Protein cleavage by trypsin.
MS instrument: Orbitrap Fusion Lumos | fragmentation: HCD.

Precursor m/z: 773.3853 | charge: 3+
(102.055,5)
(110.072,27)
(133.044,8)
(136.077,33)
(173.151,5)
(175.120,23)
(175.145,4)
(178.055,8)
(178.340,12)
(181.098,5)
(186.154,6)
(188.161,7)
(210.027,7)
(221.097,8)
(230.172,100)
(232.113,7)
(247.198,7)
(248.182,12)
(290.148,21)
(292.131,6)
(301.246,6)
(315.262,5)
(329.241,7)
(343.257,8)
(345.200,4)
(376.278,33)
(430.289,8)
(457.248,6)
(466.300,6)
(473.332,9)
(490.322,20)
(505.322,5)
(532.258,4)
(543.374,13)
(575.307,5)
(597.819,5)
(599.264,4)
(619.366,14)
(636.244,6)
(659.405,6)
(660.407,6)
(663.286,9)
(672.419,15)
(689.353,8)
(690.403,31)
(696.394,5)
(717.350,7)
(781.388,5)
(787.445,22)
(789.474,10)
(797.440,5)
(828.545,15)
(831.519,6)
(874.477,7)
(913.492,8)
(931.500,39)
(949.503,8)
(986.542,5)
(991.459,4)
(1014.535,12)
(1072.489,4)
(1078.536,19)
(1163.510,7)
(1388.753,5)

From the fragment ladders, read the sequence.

With m/z 773.3853 and charge 3+, the precursor has a neutral mass of 2317.134 Da.

y series, C-terminal residue first, counted from water plus a proton (19.018):
y1 376.278: +357.260 = K(+229.16)
y2 490.322: +114.044 = N
y3 619.366: +129.044 = E
y4 690.403: +71.037 = A
y5 789.474: +99.071 = V
y6 949.503: +160.029 = C(+57.02)
MH+ minus the last y ion: 1368.64 = a gap that this step does not resolve

b series, N-terminal end first, starting from the mass of a proton (1.007):
b1 343.257: +342.250 = L/I with the terminal +229.16
b2 430.289: +87.032 = S
b3 543.374: +113.085 = L/I
b4 672.419: +129.045 = E
b5 787.445: +115.026 = D
b6 874.477: +87.032 = S
b7 931.500: +57.023 = G
b8 1078.536: +147.036 = M(+15.99)

Joining the ladders at b 1078.536 and y 949.503: 291.11 = maybe Q + Y; order not shown

Putting the steps together: [TMT6plex]-LSLEDSGM[Oxidation][291.11 Da]C[Carbamidomethyl]VAENK[TMT6plex]. This is not a full sequence. Any L could be I.

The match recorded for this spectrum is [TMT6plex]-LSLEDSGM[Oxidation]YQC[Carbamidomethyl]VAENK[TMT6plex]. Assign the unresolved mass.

291.11: YQ, 291.122 by calculation
Total: 2317.134 Da calculated, 2317.134 Da from the precursor.

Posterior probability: 99%
Annotated peaks: {"Imm-E": 102.055, "Imm-C(cam)": 133.044, "Imm-Y": 136.077, "whole tag": 230.172, "a1": 315.262, "b1": 343.257, "y1": 376.278, "b2": 430.289, "y2": 490.322, "b3": 543.374, "y3": 619.366, "b4": 672.419, "y4": 690.403, "b5": 787.445, "y5": 789.474, "b6": 874.477, "b7-18": 913.492, "b7": 931.500, "y6": 949.503, "b8-64": 1014.535, "b8": 1078.536}